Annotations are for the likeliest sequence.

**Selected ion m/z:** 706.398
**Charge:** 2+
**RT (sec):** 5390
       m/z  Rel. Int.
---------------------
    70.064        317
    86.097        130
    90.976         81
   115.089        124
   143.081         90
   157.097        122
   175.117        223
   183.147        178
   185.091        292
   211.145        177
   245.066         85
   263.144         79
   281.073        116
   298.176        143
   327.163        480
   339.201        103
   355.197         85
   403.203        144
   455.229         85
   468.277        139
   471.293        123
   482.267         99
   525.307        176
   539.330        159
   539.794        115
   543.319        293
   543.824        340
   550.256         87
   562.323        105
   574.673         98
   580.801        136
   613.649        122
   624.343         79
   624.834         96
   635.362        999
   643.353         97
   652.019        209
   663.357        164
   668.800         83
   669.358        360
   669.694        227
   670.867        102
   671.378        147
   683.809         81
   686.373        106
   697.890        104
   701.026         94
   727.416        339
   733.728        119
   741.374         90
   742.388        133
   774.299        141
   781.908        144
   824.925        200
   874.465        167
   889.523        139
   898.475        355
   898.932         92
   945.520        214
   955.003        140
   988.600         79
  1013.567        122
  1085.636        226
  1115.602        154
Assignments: 889.523 y9, 988.600 y10 +V, 1085.636 y11 +P, 543.319 y11++, 635.362 y13++ +PS, 143.081 b2 +AA, 327.163 b4 +PS, 624.343 b7 +PVT, 697.890 prec-NH3++, 298.176 PVT internal, 403.203 VTAM internal, 70.064 immonium P, 86.097 immonium L/I, 543.824 y11++ iso1
Rank 1: AAPSPVTAMLAGVVK, probability 90%
Elemental formula: C63H110N16O18S; Calculated mass: 1410.7905 Da; Bonds covered: 5 of 14; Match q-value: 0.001; Measured neutral mass: 1410.781 Da

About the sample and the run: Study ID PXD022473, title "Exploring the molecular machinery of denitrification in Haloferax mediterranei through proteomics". Species: Haloferax mediterranei ATCC 33500. The proteins underwent trypsin digestion. Acquired with CID fragmentation.